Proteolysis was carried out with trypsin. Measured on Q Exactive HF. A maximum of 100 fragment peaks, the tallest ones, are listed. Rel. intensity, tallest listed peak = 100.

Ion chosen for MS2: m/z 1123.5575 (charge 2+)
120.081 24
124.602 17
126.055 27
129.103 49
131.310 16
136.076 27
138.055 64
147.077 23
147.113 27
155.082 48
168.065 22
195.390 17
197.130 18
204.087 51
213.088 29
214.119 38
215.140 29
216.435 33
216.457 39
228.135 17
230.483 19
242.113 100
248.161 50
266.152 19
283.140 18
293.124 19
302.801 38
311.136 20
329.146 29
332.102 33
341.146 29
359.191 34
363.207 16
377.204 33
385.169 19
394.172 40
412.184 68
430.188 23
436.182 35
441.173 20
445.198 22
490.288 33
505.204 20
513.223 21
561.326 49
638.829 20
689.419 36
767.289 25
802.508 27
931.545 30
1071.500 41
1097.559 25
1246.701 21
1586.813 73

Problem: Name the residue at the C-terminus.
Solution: Residue: lysine (K).

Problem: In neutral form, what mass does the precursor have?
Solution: It comes to 2245.100 Da, via (m/z − 1.00728) × 2.

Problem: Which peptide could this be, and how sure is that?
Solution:
- (ac)-STPGSSTPENLSDELKAIETK [almost certain]

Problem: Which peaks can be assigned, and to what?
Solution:
y1-H2O: 129.103
y1: 147.113
b2-H2O: 213.088
PGS internal: 242.113
y2: 248.161
PGSS internal: 329.146
PEN internal: 341.146
y3-H2O: 359.191
y3: 377.204
b4: 385.169
y4: 490.288
y5: 561.326
y6: 689.419
y7: 802.508
y8: 931.545
y11: 1246.701
y14: 1586.813

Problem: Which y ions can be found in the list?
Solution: y1, y2, y3, y4, y5, y6, y7, y8, y11 and y14.

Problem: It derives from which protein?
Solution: Mitochondrial carnitine carrier (ALT_0098, A0AAN4T6H5, Aspergillus lentulus), residues 2 to 22; the same sequence is also encoded elsewhere (other genes: 2).

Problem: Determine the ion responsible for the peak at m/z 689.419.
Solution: m/z 689.419 represents y6, namely the last 6 residues (KAIETK), charge 1+.

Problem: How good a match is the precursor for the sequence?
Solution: The m/z should be 1123.5554 in theory, so the error is +1.9 ppm.